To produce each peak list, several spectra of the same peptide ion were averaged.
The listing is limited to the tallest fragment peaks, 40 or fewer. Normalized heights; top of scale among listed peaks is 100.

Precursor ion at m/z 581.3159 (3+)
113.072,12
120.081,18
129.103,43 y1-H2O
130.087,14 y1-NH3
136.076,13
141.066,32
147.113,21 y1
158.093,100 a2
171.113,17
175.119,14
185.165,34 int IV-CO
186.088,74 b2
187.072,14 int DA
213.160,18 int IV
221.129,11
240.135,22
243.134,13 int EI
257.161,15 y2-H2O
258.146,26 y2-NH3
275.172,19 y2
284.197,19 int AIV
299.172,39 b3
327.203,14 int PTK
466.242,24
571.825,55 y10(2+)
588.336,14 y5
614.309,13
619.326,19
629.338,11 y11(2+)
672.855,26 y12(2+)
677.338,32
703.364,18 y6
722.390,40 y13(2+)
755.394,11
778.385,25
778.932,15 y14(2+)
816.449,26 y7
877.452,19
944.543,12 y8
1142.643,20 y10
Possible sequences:
#1 NAIVSDPTKLDAEIQK [near certain]
PTMs: none | Formula: C75H128N20O27 | Calculated mass: 1740.9258 Da | Order not shown by the fragments: N1-A2, P7-T8, A12-I14

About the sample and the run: The sample analysed here came from Escherichia coli. MS2 fragmentation method: HCD.